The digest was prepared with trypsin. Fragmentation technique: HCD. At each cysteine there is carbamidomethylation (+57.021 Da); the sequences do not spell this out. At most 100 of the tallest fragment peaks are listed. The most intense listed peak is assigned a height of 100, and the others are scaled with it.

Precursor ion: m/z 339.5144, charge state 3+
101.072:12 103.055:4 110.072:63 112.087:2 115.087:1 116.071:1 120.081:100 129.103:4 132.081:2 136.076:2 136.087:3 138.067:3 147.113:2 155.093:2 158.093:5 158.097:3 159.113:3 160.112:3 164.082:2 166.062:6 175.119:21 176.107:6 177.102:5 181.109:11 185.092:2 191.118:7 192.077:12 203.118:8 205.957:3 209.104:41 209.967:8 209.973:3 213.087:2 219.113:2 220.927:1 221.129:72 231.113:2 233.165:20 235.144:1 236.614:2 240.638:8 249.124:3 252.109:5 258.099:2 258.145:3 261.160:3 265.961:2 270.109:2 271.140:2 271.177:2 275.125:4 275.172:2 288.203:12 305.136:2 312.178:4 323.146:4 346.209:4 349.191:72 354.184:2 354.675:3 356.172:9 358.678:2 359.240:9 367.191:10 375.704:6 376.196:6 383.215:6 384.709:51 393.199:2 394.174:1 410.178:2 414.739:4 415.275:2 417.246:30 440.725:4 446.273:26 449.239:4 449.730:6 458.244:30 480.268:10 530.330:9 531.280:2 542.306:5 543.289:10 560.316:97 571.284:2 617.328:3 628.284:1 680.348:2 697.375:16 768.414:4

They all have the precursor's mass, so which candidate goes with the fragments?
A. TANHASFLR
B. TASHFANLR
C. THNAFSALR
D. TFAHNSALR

The peptide is TFAHNSALR (D). How many b and y ions match? 3 for A, 3 for B, 5 for C and 11 for D.

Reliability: 0.99
Fragment matches: {"immonium H": 110.072, "immonium R-NH3": 112.087, "immonium F": 120.081, "y1-NH3": 158.093, "y1": 175.119, "int. AH-CO": 181.109, "int. FA-CO": 191.118, "int. AH": 209.104, "int. FA": 219.113, "a2": 221.129, "b2-H2O": 231.113, "b2": 249.124, "int. HN": 252.109, "y2-NH3": 271.177, "y2": 288.203, "int. AHN": 323.146, "y6 2+": 349.191, "int. FAH": 356.172, "y3": 359.240, "y7-H2O 2+": 375.704, "y7-NH3 2+": 376.196, "y7 2+": 384.709, "int. AHNS": 410.178, "y4": 446.273, "y8-H2O 2+": 449.239, "y8-NH3 2+": 449.730, "y8 2+": 458.244, "y5-H2O": 542.306, "y5-NH3": 543.289, "y5": 560.316, "y6-NH3": 680.348, "y6": 697.375, "y7": 768.414}